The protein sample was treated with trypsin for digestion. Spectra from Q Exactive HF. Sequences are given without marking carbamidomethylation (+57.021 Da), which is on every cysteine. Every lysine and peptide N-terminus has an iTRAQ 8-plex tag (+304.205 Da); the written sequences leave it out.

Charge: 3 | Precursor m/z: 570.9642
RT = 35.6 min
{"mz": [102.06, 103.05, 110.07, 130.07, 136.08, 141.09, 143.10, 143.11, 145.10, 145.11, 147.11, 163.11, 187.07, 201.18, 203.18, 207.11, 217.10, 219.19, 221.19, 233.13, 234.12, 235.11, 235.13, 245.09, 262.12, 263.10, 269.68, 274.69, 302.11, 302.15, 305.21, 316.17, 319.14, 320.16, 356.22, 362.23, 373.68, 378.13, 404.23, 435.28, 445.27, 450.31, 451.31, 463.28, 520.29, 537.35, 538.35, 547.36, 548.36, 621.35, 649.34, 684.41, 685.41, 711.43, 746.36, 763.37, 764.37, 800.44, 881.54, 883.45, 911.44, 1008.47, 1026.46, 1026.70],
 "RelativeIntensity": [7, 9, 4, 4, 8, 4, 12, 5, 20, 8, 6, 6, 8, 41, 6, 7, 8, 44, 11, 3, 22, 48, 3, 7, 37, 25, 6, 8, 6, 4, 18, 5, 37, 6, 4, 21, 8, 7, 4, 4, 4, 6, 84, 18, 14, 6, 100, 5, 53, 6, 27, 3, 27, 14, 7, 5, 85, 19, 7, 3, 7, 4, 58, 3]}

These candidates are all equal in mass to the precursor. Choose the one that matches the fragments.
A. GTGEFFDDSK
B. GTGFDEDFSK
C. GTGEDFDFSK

C
Count of matched b and y ions: 7 for A, 10 for B and 12 for C.

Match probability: 0.99
Identified fragments:
538.35,y2+
764.37,b5+
451.31,y1+
1026.46,b7+
235.11,FS internal
685.41,y3+
649.34,b4+
263.10,DF internal
362.23,b1+
800.44,y4+
463.28,b2+
305.21,intact tag
520.29,b3+
217.10,FS-H2O internal
187.07,GE internal
378.13,DFD internal
207.11,FS-CO internal
911.44,b6+
102.06,immonium E
746.36,b5-H2O+
269.68,y2++
621.35,a4+
445.27,b2-H2O+
435.28,a2+